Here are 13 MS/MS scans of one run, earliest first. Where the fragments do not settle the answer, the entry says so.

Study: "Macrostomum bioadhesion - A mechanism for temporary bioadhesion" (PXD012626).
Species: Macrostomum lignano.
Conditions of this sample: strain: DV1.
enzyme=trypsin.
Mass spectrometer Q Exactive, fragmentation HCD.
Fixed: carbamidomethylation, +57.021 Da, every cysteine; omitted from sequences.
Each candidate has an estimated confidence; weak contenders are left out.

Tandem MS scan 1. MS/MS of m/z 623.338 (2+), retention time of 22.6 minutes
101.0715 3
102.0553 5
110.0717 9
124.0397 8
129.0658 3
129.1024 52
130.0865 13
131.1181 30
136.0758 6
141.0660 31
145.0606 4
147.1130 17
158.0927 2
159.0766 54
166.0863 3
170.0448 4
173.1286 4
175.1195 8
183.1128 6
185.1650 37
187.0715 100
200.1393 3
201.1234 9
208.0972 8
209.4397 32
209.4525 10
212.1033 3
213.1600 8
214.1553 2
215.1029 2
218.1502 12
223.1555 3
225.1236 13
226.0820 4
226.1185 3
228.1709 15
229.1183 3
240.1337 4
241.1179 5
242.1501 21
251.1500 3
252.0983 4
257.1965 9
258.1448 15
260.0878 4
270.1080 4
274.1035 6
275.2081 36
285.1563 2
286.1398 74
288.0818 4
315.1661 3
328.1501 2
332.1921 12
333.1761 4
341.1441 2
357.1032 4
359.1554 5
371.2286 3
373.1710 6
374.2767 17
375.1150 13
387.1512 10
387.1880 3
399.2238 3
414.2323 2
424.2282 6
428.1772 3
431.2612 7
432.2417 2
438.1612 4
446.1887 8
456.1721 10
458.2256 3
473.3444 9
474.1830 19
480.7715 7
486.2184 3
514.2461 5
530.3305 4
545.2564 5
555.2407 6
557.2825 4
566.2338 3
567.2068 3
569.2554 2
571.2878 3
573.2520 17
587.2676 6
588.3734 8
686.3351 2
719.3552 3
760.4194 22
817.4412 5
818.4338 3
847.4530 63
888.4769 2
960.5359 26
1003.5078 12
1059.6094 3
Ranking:
1. GEVISGDDVVKK | very high
Formula: C53H92N14O20
Order taken from the database: G1-E2, G6-D7
Ion assignments:
ion	m/z
immonium E	102.0553
y1-H2O	129.1024
y1-NH3	130.0865
internal-SG	145.0606
y1	147.1130
a2	159.0766
internal-IS-CO	173.1286
internal-IS-H2O	183.1128
internal-VI-CO	185.1650
b2	187.0715
internal-IS	201.1234
internal-VI	213.1600
internal-DV	215.1029
internal-VK	228.1709
internal-EV	229.1183
y2-H2O	257.1965
a3	258.1448
internal-SGD	260.0878
y2	275.2081
b3	286.1398
internal-GDD	288.0818
a4	371.2286
internal-ISGD	373.1710
y3	374.2767
internal-SGDD	375.1150
internal-GDDV	387.1512
b4	399.2238
y8²⁺	424.2282
y4	473.3444
y9²⁺	480.7715
y5	588.3734
y7	760.4194
y8	847.4530
y9	960.5359
y10	1059.6094

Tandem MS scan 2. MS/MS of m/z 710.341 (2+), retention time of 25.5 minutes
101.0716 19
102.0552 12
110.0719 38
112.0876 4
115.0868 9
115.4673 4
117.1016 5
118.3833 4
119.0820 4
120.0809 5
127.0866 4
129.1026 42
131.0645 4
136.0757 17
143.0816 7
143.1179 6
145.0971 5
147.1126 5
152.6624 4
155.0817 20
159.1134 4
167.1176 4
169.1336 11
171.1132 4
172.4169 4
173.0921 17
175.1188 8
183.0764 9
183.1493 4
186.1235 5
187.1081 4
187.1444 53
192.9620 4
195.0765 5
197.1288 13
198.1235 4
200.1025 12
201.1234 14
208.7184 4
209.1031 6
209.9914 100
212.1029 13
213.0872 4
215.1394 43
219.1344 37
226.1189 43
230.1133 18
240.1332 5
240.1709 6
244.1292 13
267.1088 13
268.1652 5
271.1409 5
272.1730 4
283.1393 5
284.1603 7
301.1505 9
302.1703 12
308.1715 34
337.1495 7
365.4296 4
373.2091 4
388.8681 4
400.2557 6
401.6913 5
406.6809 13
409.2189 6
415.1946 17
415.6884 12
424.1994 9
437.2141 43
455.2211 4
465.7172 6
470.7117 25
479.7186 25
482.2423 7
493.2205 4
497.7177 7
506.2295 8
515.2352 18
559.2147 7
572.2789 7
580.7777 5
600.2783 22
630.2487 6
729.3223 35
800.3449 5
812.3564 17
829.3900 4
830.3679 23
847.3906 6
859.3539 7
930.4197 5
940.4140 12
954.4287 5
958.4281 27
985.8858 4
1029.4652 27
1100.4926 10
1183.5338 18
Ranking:
1. VAHEYETQAATLS | very high
Formula: C61H94N16O23
Order taken from the database: V1-A2, L12-S13
Ion assignments:
ion	m/z
immonium Q	101.0716
immonium E	102.0552
immonium H	110.0719
immonium Y	136.0757
a2	143.1179
b2	171.1132
y2-H2O	201.1234
y2	219.1344
internal-AAT-H2O	226.1189
internal-AAT	244.1292
internal-QAA	271.1409
internal-TQA-H2O	283.1393
internal-TQA	301.1505
y3-H2O	302.1703
b3	308.1715
y4-H2O	373.2091
b7-H2O²⁺	406.6809
a4	409.2189
b7²⁺	415.6884
b4	437.2141
b8-H2O²⁺	470.7117
b8²⁺	479.7186
b9-H2O²⁺	506.2295
b9²⁺	515.2352
internal-HEYE	559.2147
b5	600.2783
b6	729.3223
b7-H2O	812.3564
b7	830.3679
b8-H2O	940.4140
b8	958.4281
b9	1029.4652
b10	1100.4926
b11-H2O	1183.5338

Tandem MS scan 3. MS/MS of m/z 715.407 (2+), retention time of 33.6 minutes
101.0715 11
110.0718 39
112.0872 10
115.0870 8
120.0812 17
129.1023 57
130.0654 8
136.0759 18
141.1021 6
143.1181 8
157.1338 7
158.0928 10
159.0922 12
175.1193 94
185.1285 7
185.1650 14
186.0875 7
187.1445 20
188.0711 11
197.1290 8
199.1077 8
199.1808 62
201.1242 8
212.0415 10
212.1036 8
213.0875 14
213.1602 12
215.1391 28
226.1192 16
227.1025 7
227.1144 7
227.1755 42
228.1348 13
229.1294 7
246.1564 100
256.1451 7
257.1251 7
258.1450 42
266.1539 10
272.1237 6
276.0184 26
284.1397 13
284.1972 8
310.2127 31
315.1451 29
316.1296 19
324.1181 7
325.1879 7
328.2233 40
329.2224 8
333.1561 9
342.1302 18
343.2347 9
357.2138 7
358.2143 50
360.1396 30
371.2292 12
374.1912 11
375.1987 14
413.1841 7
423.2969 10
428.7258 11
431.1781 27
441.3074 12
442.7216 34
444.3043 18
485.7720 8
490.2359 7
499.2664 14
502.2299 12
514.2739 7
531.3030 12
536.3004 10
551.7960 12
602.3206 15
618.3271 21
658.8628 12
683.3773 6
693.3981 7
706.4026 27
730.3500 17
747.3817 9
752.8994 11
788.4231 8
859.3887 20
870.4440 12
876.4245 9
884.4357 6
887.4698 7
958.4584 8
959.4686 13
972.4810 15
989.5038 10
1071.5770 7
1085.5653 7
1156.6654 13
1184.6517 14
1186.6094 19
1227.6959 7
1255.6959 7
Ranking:
1. ILTLLESEREAR | very high
Formula: C61H108N18O21
Order taken from the database: S7-E8
Ion assignments:
ion	m/z
immonium R-NH3	112.0872
y1-NH3	158.0928
y1	175.1193
a2	199.1808
b2	227.1755
y2-NH3	229.1294
y2	246.1564
b3-H2O	310.2127
b3	328.2233
y6²⁺	374.1912
y3	375.1987
b4-H2O	423.2969
b4	441.3074
internal-ESER	502.2299
y4-NH3	514.2739
y4	531.3030
y9²⁺	551.7960
y10²⁺	602.3206
y11²⁺	658.8628
precursor-H2O²⁺	706.4026
y6-NH3	730.3500
y6	747.3817
y7-NH3	859.3887
y7	876.4245
y8-NH3	972.4810
y8	989.5038
y9-NH3	1085.5653
a10	1156.6654
b10	1184.6517
y10-NH3	1186.6094
a11	1227.6959
b11	1255.6959

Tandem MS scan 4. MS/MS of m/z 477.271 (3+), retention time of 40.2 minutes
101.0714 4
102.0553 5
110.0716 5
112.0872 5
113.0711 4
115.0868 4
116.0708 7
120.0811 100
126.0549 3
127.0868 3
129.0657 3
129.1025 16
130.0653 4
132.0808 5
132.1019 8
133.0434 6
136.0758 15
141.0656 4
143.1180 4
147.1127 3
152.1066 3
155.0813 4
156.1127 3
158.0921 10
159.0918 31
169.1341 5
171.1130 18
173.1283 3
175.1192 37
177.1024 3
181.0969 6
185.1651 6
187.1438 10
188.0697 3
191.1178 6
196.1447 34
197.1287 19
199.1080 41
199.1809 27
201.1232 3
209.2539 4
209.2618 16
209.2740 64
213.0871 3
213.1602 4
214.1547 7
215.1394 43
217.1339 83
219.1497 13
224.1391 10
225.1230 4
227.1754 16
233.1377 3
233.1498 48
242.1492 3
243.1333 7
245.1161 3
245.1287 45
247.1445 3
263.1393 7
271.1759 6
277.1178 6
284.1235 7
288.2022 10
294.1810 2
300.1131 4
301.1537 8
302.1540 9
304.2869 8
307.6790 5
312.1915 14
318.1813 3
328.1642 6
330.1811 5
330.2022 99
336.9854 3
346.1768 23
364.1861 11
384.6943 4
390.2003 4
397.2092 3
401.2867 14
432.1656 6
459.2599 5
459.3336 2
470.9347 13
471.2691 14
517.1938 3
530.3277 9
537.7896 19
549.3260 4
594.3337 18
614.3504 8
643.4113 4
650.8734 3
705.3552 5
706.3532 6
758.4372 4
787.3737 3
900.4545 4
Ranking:
1. QLICRDLELLR as its M+1 isotope | very high
Formula: C61H109N19O18S
Order taken from the database: C4-R5
Ion assignments:
ion	m/z
a1	101.0714
immonium E	102.0553
immonium R-NH3	112.0872
immonium C(cam)	133.0434
y1-NH3	158.0921
y1	175.1192
a2	214.1547
b2-H2O	224.1391
b2-NH3	225.1230
b2	242.1492
y2-NH3	271.1759
y2	288.2022
b6-H2O²⁺	384.6943
y3	401.2867
precursor-H2O³⁺	470.9347
precursor-H2O³⁺ M+1	471.2691
y4	530.3277
y8²⁺	537.7896
y9²⁺	594.3337
y5	643.4113
y10²⁺	650.8734
y6	758.4372

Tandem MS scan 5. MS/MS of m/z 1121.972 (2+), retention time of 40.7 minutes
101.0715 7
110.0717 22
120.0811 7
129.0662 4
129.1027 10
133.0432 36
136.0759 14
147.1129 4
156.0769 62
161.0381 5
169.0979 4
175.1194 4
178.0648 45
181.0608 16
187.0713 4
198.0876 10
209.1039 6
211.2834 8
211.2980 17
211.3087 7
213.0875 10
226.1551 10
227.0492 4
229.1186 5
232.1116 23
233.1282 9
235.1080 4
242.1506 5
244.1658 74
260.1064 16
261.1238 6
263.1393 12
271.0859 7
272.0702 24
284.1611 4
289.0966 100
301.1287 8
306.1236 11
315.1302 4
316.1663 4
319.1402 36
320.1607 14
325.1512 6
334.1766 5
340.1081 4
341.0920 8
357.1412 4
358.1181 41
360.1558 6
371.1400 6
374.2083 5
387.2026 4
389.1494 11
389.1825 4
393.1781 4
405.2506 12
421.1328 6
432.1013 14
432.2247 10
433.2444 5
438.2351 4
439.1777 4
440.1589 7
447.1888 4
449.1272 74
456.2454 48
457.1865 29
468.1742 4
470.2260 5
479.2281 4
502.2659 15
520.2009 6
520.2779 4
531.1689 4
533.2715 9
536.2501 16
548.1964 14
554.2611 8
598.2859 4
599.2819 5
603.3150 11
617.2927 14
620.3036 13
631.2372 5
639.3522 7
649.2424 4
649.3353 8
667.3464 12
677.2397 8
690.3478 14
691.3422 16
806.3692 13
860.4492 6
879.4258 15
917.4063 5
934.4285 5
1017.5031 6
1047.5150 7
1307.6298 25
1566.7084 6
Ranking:
1. CQCVEGSDPYLQDASTLYH | very high
Formula: C94H139N25O35S2
Order taken from the database: C1-Q2, G6-D8, P9-Y10
Ion assignments:
ion	m/z
immonium Q	101.0715
immonium H	110.0717
a1	133.0432
immonium Y	136.0759
y1	156.0769
internal-EG	187.0713
internal-DP	213.0875
internal-VE	229.1186
internal-CV-CO	232.1116
internal-PY-CO	233.1282
internal-LQ	242.1506
internal-CV	260.1064
internal-PY	261.1238
b2-H2O	271.0859
b2-NH3	272.0702
b2	289.0966
y2-H2O	301.1287
internal-QDA	315.1302
y2	319.1402
internal-GSDP	357.1412
internal-CVE-H2O	371.1400
internal-PYL	374.2083
internal-CVE	389.1494
a3	421.1328
b3-NH3	432.1013
y3	432.2247
b3	449.1272
internal-PYLQ	502.2659
a4	520.2009
b4-NH3	531.1689
y4	533.2715
b4	548.1964
internal-PYLQD	617.2927
y5	620.3036
a5	649.2424
b5	677.2397
y6	691.3422
y7	806.3692
y8-NH3	917.4063
y8	934.4285
y9	1047.5150
y11	1307.6298
y14	1566.7084

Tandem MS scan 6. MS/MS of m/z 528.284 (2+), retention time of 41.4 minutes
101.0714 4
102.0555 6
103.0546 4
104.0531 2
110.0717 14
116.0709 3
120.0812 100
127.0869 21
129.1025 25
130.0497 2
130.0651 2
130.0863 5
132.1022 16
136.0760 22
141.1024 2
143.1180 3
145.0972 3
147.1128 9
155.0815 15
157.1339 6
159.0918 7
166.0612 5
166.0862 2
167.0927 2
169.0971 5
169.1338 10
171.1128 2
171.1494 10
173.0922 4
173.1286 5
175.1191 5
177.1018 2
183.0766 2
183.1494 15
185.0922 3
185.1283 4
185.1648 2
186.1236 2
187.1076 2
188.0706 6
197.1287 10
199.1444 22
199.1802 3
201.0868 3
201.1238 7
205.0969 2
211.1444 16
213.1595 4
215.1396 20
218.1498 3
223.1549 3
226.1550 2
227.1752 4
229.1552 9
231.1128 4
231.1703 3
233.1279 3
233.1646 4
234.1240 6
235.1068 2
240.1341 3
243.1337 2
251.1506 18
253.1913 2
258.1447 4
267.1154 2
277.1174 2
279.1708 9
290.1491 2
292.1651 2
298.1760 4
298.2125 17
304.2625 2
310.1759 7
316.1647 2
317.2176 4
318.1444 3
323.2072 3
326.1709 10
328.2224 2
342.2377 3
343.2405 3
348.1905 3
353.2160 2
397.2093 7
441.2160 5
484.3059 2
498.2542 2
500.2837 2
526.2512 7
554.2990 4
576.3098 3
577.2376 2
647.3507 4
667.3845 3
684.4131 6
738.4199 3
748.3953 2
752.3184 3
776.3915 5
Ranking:
1. GPYAILMYK | high
Formula: C51H78N10O12S
Order taken from the database: G1-P2
Ion assignments:
ion	m/z
immonium M	104.0531
a2	127.0869
y1-H2O	129.1025
y1-NH3	130.0863
immonium Y	136.0760
y1	147.1128
b2	155.0815
a3	290.1491
y2-H2O	292.1651
y2	310.1759
b3	318.1444
y3	441.2160
y4	554.2990
y5	667.3845
y6	738.4199

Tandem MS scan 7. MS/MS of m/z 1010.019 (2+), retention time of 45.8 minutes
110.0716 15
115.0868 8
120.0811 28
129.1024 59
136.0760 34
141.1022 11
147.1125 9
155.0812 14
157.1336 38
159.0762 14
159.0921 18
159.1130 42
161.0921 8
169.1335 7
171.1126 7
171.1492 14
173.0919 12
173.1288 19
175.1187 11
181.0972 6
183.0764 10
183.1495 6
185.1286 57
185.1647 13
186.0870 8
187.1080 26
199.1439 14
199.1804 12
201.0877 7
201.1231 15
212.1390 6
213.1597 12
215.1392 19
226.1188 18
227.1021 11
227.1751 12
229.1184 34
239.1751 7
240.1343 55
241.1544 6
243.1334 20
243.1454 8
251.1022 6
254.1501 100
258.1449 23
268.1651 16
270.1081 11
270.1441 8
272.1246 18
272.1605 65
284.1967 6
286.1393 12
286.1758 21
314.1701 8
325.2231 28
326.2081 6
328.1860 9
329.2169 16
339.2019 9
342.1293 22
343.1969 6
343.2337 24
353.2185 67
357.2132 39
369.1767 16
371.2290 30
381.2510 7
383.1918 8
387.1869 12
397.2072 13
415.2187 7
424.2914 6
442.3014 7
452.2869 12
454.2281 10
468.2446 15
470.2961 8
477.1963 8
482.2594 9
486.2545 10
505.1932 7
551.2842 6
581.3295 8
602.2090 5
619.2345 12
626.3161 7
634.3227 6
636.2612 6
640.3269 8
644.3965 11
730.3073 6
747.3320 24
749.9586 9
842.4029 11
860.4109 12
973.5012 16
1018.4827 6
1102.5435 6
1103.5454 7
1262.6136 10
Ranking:
1. IASVVEGTPEDYNKLIEAA | high
Formula: C89H143N21O32
Order taken from the database: I1-A2, E6-N13, K14-E17
Ion assignments:
ion	m/z
immonium Y	136.0760
a2	157.1336
y2	161.0921
b2	185.1286
internal-ASV-H2O	240.1343
b3-H2O	254.1501
internal-ASV	258.1449
internal-SVV-H2O	268.1651
y3-H2O	272.1246
b3	272.1605
internal-VEG	286.1393
internal-SVV	286.1758
internal-IEA	314.1701
internal-VVE	328.1860
internal-PED	342.1293
a4	343.2337
b4-H2O	353.2185
internal-ASVV	357.2132
b4	371.2290
internal-VEGT	387.1869
internal-SVVE	415.2187
a5	442.3014
b5-H2O	452.2869
b5	470.2961
internal-PEDY	505.1932
b6-H2O	581.3295
internal-PEDYN	619.2345
y6	644.3965
internal-PEDYNK	747.3320

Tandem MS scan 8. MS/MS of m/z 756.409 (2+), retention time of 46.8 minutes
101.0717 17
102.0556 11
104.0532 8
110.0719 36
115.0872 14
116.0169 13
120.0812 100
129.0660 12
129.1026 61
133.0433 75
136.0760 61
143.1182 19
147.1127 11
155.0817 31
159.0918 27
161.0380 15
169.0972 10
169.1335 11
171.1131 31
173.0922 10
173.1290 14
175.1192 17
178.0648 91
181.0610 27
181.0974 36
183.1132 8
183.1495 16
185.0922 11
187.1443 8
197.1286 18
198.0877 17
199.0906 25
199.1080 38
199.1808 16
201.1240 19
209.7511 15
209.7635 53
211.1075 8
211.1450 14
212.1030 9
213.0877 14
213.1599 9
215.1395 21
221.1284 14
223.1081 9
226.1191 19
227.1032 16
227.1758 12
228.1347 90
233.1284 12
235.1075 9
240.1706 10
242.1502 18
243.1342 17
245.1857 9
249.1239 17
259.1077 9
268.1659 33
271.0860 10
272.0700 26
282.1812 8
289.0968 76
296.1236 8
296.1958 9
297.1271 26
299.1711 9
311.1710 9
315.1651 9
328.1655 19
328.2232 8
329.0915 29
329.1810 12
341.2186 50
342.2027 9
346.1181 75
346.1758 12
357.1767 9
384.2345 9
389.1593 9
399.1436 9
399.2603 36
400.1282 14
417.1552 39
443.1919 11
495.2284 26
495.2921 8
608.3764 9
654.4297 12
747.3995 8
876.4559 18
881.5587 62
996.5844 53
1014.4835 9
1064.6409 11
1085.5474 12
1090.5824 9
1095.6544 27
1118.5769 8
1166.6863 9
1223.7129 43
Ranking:
1. CQGAVDGGIRVPGLL | high
Formula: C64H110N20O20S
Order taken from the database: C1-Q2, G7-I9, P12-G13
Ion assignments:
ion	m/z
immonium Q	101.0717
a1	133.0433
y2-H2O	227.1758
internal-GAV	228.1347
y2	245.1857
internal-PGL	268.1659
b2-H2O	271.0860
b2-NH3	272.0700
b2	289.0968
b3-NH3	329.0915
b3	346.1181
internal-GGIR	384.2345
a4	389.1593
b4-H2O	399.1436
y4	399.2603
b4-NH3	400.1282
b4	417.1552
y6	654.4297
precursor-H2O²⁺	747.3995
y9	881.5587
y10	996.5844
b10	1014.4835
y11	1095.6544
y12	1166.6863
y13	1223.7129

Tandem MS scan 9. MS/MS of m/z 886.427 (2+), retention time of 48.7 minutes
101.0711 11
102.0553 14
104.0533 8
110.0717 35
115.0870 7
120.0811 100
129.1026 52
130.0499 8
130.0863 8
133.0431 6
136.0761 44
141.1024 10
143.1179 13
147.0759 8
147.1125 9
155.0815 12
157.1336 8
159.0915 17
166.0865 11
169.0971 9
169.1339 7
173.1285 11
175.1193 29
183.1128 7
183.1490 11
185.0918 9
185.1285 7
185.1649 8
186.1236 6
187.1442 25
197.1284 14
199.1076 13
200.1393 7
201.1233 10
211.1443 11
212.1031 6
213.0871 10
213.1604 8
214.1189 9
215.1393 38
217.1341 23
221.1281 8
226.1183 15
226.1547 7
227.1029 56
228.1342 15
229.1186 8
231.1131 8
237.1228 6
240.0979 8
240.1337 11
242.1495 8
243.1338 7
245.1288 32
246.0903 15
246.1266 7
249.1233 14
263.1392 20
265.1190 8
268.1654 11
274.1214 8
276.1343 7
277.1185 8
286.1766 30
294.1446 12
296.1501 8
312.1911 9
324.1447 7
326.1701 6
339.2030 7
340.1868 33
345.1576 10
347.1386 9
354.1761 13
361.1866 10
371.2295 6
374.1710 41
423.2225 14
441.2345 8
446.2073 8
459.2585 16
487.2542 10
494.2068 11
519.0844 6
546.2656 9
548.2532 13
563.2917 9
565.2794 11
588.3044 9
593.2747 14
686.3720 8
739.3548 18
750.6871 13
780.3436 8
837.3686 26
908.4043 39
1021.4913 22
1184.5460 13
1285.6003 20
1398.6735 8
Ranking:
1. FPEITYLAGGCPSGFR | very high
Formula: C81H118N20O23S
Order taken from the database: F1-P2, G10-C11, P12-F15
Ion assignments:
ion	m/z
immonium E	102.0553
immonium F	120.0811
immonium C(cam)	133.0431
immonium Y	136.0761
y1	175.1193
a2	217.1341
internal-LAG	242.1495
b2	245.1288
internal-PEI	340.1868
b3	374.1710
internal-PEIT	441.2345
a4	459.2585
b4	487.2542
y5-NH3	546.2656
y5	563.2917
b5	588.3044
y7	780.3436
y8	837.3686
y9	908.4043
y10	1021.4913
y11	1184.5460
y12	1285.6003
y13	1398.6735

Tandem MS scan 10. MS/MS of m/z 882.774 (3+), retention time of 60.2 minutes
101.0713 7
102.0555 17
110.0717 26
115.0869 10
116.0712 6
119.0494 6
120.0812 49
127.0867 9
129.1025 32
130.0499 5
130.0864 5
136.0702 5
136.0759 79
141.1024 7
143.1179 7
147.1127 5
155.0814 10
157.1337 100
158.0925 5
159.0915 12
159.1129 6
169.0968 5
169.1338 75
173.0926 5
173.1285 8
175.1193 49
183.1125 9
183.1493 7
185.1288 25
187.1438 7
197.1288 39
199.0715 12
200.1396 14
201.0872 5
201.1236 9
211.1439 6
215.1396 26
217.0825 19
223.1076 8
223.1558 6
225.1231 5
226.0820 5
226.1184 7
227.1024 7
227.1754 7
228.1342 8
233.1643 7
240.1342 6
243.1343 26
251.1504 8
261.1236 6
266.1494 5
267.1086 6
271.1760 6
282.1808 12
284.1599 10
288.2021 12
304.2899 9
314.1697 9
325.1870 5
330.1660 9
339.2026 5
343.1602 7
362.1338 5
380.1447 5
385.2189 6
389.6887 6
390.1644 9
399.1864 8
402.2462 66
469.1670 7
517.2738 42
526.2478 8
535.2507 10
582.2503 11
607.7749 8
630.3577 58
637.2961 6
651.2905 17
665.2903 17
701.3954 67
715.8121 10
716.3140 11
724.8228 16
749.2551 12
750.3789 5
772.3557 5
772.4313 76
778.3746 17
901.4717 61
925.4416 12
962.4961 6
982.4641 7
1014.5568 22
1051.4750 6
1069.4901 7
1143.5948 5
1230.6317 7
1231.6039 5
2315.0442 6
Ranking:
1. ALPVSDEHLFGSYSELEAALDNLR | very high
Formula: C117H180N30O40
Order taken from the database: A1-L2, V4-L9, F10-Y13
Ion assignments:
ion	m/z
immonium E	102.0555
immonium H	110.0717
immonium F	120.0812
immonium Y	136.0759
a2	157.1337
y1-NH3	158.0925
internal-PV-CO	169.1338
internal-EA-CO	173.0926
y1	175.1193
internal-LP-CO	183.1493
b2	185.1288
internal-PV	197.1288
internal-SE-H2O	199.0715
internal-NL-CO	200.1396
internal-EA	201.0872
internal-LP	211.1439
internal-EL-CO	215.1396
internal-SE	217.0825
internal-HL-CO	223.1558
internal-EL-H2O	225.1231
internal-NL	228.1342
internal-EL	243.1343
internal-HL	251.1504
internal-PVS-H2O	266.1494
internal-EH	267.1086
y2-NH3	271.1760
b3	282.1808
internal-PVS	284.1599
y2	288.2021
internal-LEA	314.1697
internal-SEL	330.1660
internal-LDN	343.1602
internal-YSE-H2O	362.1338
internal-YSE	380.1447
y3-NH3	385.2189
internal-PVSD	399.1864
y3	402.2462
internal-SDEH	469.1670
y4	517.2738
y5	630.3577
internal-PVSDEH	665.2903
y6	701.3954
y7	772.4313
y8	901.4717
b9	962.4961
y9	1014.5568
y10	1143.5948
y11	1230.6317
y22²⁺	1231.6039

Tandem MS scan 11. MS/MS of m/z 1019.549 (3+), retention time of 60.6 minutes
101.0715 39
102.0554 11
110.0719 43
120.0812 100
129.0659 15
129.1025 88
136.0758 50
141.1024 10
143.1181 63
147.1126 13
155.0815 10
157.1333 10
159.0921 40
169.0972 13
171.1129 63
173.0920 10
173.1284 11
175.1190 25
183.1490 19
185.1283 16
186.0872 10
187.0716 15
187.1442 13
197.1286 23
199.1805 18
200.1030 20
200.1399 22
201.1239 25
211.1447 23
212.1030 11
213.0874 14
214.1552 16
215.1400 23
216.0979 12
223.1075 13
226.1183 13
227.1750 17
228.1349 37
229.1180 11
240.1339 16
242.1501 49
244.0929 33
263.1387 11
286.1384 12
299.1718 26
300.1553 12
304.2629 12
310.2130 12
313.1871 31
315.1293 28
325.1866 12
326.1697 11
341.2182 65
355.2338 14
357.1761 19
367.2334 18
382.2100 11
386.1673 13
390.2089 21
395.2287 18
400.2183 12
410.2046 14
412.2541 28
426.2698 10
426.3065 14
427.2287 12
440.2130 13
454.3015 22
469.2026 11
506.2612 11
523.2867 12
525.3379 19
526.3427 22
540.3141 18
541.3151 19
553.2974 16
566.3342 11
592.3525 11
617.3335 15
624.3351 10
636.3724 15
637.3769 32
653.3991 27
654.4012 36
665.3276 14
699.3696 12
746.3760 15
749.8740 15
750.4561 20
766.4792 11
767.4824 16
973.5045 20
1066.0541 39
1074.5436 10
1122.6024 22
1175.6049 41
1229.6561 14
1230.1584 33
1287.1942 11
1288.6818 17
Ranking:
1. AVADQLTLLGQTEAVEKITTQVENLSQR as its M+1 isotope | very high
Formula: C130H223N37O47
Order taken from the database: A1-V2, Q5-L6, G10-K17, Q21-V22, N24-L25, S26-Q27
Ion assignments:
ion	m/z
immonium Q	101.0715
immonium E	102.0554
a2	143.1181
b2	171.1129
y1	175.1190
a3	214.1552
b3	242.1501
internal-VAD	286.1384
internal-LGQ	299.1718
internal-EAV	300.1553
internal-ADQ	315.1293
b4	357.1761
y3	390.2089
internal-LGQT	400.2183
internal-LLGQ	412.2541
y5	617.3335
b7	699.3696
y6	746.3760
y8	973.5045
y19²⁺	1066.0541
y9	1074.5436
y20²⁺	1122.6024
y10	1175.6049
y22²⁺	1229.6561
y22²⁺ M+1	1230.1584
y11	1288.6818

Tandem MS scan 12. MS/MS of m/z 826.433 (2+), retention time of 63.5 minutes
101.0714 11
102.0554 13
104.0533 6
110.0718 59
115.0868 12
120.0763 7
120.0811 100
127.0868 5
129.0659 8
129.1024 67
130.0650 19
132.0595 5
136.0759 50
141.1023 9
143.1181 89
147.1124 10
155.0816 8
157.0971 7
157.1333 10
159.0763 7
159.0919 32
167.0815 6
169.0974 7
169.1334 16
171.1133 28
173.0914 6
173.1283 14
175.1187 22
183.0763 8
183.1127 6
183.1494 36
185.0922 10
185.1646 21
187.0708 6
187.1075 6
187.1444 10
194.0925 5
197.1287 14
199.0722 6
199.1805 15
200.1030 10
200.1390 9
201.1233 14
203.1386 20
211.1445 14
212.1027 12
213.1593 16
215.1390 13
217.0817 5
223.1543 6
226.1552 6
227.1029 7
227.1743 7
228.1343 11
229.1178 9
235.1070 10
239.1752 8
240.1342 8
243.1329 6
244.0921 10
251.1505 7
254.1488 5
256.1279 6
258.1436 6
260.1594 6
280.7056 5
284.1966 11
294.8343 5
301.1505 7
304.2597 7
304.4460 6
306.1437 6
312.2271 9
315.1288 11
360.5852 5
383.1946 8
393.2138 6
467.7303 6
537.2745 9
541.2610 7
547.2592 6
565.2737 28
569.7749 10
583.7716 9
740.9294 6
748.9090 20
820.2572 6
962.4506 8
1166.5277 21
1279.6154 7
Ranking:
1. AQDLHPNWFGILGIA | high
Formula: C78H114N20O20
Order taken from the database: A1-Q2, L4-H5, P6-W8, F9-G10, I14-A15
Ion assignments:
ion	m/z
immonium Q	101.0714
immonium H	110.0718
immonium F	120.0811
immonium W	159.0919
b2-NH3	183.0763
b2	200.1030
y2	203.1386
y3	260.1594
internal-GIL	284.1966
b3	315.1288
a5	537.2745
b5-H2O	547.2592
b5	565.2737
b10²⁺	583.7716
b8	962.4506
b10	1166.5277
b11	1279.6154

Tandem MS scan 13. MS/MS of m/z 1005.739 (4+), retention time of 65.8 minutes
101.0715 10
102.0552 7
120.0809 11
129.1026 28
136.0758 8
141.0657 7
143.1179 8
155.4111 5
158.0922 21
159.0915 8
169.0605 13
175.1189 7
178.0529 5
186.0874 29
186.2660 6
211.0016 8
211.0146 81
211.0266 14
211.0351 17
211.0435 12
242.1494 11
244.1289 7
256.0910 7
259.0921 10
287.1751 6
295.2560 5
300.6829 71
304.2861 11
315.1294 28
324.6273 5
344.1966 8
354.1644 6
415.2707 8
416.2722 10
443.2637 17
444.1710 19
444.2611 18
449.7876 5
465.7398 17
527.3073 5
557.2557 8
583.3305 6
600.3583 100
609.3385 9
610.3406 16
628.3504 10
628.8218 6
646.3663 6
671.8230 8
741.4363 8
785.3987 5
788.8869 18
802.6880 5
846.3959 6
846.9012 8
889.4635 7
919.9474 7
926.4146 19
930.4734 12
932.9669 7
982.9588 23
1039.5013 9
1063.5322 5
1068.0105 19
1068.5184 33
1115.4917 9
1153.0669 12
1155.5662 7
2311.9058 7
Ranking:
1. NAEELSQDLDKVIQ(+0.98)MGLGLLCDSMSLLDQSDPRTAR | moderate
2. NAEELSQDLDKVIQMGLGLLCDSMSLLDQSDPRTAR as its M+1 isotope | very low
3. NAEELSQ(+0.98)DLDKVIQMGLGLLCDSMSLLDQSDPRTAR | very low
Ion assignments, assuming the first:
ion	m/z
immonium Q	101.0715
immonium E	102.0552
a2	158.0922
b2-NH3	169.0605
y1	175.1189
b2	186.0874
internal-DK	244.1289
internal-EE	259.0921
y5²⁺	300.6829
b3	315.1294
b4	444.1710
y8²⁺	465.7398
b5	557.2557
y5-NH3	583.3305
y5	600.3583
b12²⁺	671.8230
y14²⁺	788.8869
y15²⁺	846.3959
y15²⁺ M+1	846.9012
y16²⁺	926.4146
y8	930.4734
y17²⁺	982.9588
y18²⁺	1039.5013
y19²⁺	1068.0105
y19²⁺ M+1	1068.5184
b10	1115.4917
y21²⁺	1153.0669